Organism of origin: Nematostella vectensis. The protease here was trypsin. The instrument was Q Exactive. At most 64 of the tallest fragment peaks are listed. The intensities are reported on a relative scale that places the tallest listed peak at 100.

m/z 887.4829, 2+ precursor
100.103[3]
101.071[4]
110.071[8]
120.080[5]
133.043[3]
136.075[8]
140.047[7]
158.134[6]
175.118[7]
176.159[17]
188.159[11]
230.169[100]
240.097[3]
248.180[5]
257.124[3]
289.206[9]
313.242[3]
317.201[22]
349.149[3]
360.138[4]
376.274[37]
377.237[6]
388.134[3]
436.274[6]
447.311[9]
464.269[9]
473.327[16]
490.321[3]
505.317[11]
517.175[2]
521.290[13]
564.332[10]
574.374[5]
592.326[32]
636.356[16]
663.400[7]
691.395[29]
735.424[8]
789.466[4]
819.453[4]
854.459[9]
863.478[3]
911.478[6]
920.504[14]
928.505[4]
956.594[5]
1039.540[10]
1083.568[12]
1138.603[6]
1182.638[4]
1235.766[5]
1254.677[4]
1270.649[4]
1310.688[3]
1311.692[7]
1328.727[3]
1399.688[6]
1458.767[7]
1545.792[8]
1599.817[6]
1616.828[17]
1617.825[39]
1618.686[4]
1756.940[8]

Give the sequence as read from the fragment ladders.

Charge 2+ and m/z 887.4829 put the neutral mass of the precursor at 1772.951 Da.

The y ions, taken from the C-terminus, build up from water plus a proton (19.018):
y1 376.274: +357.256 = K(+229.16)
y2 505.317: +129.043 = E
y3 636.356: +131.039 = M
y4 735.424: +99.068 = V
y5 863.478: +128.054 = Q
y6 920.504: +57.026 = G
y7 1083.568: +163.064 = Y
y8 1182.638: +99.070 = V
y? 1310.688: +128.050 = perhaps Q, or A + G (order unknown)
Going from the last y ion to the whole peptide (MH+): 463.27 = perhaps A + Y, or F + S, or H + P, after taking off the terminal +229.16 (order unknown)

For the b series, read from the N-terminus and start from a proton (1.007):
b1 317.201: +316.194 = S with the terminal +229.16
b2 464.269: +147.068 = F
b3 521.290: +57.021 = G
b4 592.326: +71.036 = A
b5 691.395: +99.069 = V
b6 854.459: +163.064 = Y
b7 911.478: +57.019 = G
b8 1039.540: +128.062 = Q
b9 1138.603: +99.063 = V
MH+ less water exceeds the last b ion by 617.34, corresponding to a gap, not read here

Record: peptide (tmt)-SFGAVYGQVMEK(tmt), matched; mass 1772.954 Da, calculated.

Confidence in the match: 0.99
Peak annotations: 230.169 is tag ion, 376.274 is y1, 592.326 is b4, 691.395 is b5, 317.201 is b1, 636.356 is y3, 920.504 is y6, 521.290 is b3, 1083.568 is y7, 505.317 is y2, 564.332 is a4, 1039.540 is b8, 854.459 is b6, 464.269 is b2, 289.206 is a1, 136.075 is imm. Y, 735.424 is y4, 663.400 is a5, 436.274 is a2, 1138.603 is b9, 911.478 is b7, 120.080 is imm. F, 1182.638 is y8, 101.071 is imm. Q, 349.149 is int. YGQ, 1310.688 is y10, 863.478 is y5